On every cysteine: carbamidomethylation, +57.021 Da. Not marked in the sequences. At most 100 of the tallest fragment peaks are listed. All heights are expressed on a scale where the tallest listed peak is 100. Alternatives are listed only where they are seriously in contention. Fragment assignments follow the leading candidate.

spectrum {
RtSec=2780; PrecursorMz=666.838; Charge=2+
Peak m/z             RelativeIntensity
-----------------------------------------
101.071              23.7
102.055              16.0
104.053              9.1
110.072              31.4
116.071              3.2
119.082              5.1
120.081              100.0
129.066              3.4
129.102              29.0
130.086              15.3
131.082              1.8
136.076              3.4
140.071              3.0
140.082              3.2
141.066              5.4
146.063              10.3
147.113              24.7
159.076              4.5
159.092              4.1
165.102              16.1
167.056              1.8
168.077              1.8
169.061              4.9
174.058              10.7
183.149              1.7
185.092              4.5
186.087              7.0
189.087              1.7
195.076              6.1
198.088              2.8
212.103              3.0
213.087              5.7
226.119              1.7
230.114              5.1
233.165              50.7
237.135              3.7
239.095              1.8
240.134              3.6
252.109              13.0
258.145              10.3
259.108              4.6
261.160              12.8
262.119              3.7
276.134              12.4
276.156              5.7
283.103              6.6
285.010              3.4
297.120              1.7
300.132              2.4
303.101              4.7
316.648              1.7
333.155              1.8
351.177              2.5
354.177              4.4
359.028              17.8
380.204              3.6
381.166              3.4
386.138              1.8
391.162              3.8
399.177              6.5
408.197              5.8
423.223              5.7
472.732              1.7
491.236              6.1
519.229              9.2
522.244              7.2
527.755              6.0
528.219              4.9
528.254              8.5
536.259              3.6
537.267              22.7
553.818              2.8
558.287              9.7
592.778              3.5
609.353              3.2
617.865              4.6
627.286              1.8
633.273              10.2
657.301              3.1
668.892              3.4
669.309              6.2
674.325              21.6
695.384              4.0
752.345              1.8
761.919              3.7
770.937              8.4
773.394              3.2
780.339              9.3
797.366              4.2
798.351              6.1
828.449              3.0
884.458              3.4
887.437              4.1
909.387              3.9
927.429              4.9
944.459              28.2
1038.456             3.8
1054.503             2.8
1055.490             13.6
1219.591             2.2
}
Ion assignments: 147.113 is y1, 276.156 is y2, 423.223 is y3, 537.267 is y4, 674.325 is y5, 773.394 is y6, 887.437 is y7, 944.459 is y8, 472.732 is y8++, 1219.591 is y10, 261.160 is b2, 129.102 is y1-H2O, 130.086 is y1-NH3, 258.145 is y2-H2O, 657.301 is y5-NH3, 927.429 is y8-NH3, 1054.503 is y9-H2O, 1055.490 is y9-NH3, 527.755 is y9-H2O++, 528.254 is y9-NH3++, 233.165 is a2, 186.087 is internal-QG, 237.135 is internal-VH, 252.109 is internal-HN, 262.119 is internal-NF, 276.134 is internal-FQ, 300.132 is internal-QGN, 333.155 is internal-FQG, 351.177 is internal-NVH, 391.162 is internal-NFE, 399.177 is internal-HNF, 408.197 is internal-GNVH, 528.219 is internal-HNFE, 101.071 is immonium Q, 102.055 is immonium E, 110.072 is immonium H, 120.081 is immonium F
Best match: IFQGNVHNFEK (prob. 0.99)
Modifications: none
Formula: C61H89N17O17
Calculated monoisotopic mass: 1331.6622 Da
Matched intensity: 63%
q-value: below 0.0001
Source protein: U5 small nuclear ribonucleoprotein 40 kDa protein (Snrnp40, Q6PE01)
Protein positions: 277-287
Species: Mus musculus
Neutral mass: 1331.661 Da
Stretches of unproven order: none

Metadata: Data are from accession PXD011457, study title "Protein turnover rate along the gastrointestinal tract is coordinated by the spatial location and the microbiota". The sample is from Mus musculus. The sample: fraction: SAX fraction pH 11. The proteins had been digested by trypsin. The fragmentation method was HCD.